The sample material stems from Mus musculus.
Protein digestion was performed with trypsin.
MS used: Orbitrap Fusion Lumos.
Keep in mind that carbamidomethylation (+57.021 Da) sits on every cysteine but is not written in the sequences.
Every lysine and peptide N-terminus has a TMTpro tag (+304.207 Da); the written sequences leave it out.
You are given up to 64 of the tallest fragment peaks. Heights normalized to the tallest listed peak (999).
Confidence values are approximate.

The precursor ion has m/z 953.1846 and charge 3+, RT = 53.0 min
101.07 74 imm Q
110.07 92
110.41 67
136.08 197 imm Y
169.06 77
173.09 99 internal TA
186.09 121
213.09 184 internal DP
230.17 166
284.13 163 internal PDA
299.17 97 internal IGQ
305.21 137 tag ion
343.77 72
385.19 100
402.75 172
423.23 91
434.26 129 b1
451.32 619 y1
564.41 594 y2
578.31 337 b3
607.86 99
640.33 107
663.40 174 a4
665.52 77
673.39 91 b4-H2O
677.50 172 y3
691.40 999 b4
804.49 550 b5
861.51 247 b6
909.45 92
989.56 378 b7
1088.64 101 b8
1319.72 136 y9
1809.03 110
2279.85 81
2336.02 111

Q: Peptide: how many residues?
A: 21 residues long.

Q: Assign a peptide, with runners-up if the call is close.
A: EGSIIGQVTAYDPDAMNNIIK
ID confidence: 0.99
Other candidates: none found

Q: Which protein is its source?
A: Cadherin-9 (Cdh9, P70407), residues 397 to 417.

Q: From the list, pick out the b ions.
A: b1, b3, b4, b5, b6, b7 and b8.

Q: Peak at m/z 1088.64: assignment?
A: The signal at m/z 1088.64 is annotated b8: the first 8 residues (EGSIIGQV), charge 1+.